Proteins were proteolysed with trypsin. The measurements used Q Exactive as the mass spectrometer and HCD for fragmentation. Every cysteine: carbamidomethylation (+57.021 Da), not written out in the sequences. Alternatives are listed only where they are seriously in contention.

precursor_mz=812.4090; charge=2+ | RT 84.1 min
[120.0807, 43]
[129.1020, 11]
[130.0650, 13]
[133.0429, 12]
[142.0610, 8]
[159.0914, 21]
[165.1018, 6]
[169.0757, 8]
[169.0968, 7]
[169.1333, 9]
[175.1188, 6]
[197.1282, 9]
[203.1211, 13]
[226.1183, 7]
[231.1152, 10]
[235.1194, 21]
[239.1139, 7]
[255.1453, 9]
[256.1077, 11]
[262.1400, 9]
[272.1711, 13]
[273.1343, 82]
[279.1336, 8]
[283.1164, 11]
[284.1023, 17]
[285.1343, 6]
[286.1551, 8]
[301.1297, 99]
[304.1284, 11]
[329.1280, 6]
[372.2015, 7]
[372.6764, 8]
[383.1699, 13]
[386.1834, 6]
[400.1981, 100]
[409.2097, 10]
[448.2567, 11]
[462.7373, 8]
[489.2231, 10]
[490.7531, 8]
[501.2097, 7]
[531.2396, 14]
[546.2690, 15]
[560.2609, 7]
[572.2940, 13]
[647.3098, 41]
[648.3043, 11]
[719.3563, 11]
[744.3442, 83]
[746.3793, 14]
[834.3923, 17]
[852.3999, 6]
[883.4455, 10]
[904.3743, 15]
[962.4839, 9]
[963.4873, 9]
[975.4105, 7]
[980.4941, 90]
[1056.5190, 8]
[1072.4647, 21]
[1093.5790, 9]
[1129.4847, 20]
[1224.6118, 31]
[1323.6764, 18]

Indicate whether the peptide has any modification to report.
None to report.

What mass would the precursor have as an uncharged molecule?
Subtract 1.00728 from the m/z and multiply the result by 2: 1622.803 Da.

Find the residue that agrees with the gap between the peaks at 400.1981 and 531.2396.
The gap amounts to 131.0415; the matching residue is methionine (M) at residue mass 131.0405.

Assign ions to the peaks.
F immonium	120.0807
y1-H2O	129.1020
W immonium	159.0914
internal VM-CO	203.1211
internal VM	231.1152
internal PH	235.1194
internal TH	239.1139
y2	262.1400
a2	273.1343
b2-H2O	283.1164
b2-NH3	284.1023
internal HF	285.1343
internal WV	286.1551
b2	301.1297
a3	372.2015
b3-NH3	383.1699
internal THF	386.1834
b3	400.1981
y3	409.2097
y8(2+)	490.7531
internal THFD	501.2097
b4	531.2396
y4	546.2690
internal PHVTH	572.2940
y5	647.3098
y6	746.3793
y7	883.4455
y8-H2O	962.4839
y8-NH3	963.4873
y8	980.4941
y9	1093.5790
y10	1224.6118
y11	1323.6764

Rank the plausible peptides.
#1 NWVMIPHVTHFDK, 0.99

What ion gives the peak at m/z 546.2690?
That's y4 at m/z 546.2690, in other words the last 4 residues (HFDK), charge 1+.

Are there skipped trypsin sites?
None.

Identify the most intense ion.
The peak at m/z 400.1981 is assigned to b3, which represents the first 3 residues (NWV), charge 1+.

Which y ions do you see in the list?
y2, y3, y4, y5, y6, y7, y8, y9, y10 and y11.